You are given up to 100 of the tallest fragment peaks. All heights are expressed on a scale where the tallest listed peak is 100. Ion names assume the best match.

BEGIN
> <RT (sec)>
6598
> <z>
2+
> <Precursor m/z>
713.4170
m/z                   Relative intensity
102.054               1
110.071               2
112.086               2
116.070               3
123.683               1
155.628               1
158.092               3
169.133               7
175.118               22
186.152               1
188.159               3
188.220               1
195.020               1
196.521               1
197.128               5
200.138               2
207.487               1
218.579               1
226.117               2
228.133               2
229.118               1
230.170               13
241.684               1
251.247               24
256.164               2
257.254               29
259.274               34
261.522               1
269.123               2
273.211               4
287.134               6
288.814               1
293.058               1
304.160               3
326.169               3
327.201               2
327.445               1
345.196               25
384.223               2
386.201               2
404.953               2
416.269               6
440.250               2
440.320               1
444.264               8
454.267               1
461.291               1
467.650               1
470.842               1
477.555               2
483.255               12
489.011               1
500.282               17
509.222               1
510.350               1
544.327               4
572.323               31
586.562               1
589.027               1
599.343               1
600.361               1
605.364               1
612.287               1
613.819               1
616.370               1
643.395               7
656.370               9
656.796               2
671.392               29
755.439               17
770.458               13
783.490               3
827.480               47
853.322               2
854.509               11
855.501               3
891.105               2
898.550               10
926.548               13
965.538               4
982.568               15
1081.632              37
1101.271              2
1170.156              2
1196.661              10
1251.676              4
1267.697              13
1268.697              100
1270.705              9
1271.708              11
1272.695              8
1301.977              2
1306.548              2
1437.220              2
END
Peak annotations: 175.118 y1, 304.160 y2, 500.282 y4, 599.343 y5, 656.370 y6, 755.439 y7, 854.509 y8, 982.568 y9, 1081.632 y10, 345.196 b1, 444.264 b2, 572.323 b3, 671.392 b4, 770.458 b5, 827.480 b6, 926.548 b7, 158.092 y1-NH3, 287.134 y2-NH3, 386.201 y3-NH3, 483.255 y4-NH3, 965.538 y9-NH3, 416.269 a2, 544.327 a3, 643.395 a4, 898.550 a7, 169.133 internal VP-CO, 197.128 internal VP, 200.138 internal VQ-CO, 228.133 internal VQ, 229.118 internal VE, 256.164 internal VVG, 326.169 internal PVE, 327.201 internal VQV, 384.223 internal QVVG, 102.054 Imm-E, 112.086 Imm-R-NH3, 230.170 cleaved tag
Putative IDs:
- [TMT6plex]-DVQVVGVPVER (almost certain)
Modifications: a TMT 6/10/11-plex tag on the N-terminus
Elemental formula: C60[13C]4H109N16[15N]O19
Monoisotopic mass: 1424.8190 Da
Precursor error: +0.3 ppm
Organism: Mytilus galloprovincialis
Precursor neutral mass: 1424.819 Da

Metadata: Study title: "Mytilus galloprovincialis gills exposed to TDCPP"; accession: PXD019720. The origin of the sample is Mytilus galloprovincialis. Sample conditions: run type: fraction series; material: gills; mixed conditions: control, solvent control (acetone) and TDCPP 10 µg/L at 7 and 28 days; extract: high pH reversed-phase peptide fraction; fraction: fraction 3. Enzymatic digestion was performed using trypsin. Instrument: LTQ Orbitrap Elite.